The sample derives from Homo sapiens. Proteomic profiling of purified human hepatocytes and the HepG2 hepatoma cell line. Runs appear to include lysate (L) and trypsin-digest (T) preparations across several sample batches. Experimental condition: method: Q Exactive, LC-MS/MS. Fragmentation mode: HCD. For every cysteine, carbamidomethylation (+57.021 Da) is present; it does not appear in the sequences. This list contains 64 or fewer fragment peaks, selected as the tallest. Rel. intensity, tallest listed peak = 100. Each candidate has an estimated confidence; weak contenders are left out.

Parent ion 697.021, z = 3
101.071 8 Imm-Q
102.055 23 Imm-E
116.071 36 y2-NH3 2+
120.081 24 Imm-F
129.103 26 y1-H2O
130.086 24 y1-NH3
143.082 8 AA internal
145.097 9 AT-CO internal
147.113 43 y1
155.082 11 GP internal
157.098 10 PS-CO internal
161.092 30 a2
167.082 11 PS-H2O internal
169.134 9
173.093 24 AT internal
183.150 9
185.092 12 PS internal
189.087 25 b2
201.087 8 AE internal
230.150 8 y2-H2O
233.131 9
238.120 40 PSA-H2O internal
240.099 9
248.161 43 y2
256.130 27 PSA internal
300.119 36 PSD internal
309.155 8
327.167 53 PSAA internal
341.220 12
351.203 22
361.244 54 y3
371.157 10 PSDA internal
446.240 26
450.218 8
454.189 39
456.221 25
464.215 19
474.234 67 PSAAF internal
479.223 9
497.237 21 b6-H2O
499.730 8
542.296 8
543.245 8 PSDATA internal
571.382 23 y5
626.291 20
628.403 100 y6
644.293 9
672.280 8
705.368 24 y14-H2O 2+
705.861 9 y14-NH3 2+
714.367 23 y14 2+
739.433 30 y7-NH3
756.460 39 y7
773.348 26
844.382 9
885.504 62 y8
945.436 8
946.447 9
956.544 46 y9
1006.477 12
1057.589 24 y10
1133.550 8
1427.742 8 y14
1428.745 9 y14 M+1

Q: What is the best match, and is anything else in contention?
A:
1. STPSAAFPSDATAEQGPILTK [near certain]

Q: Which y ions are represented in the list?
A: y1, y2, y3, y5, y6, y7, y8, y9, y10 and y14.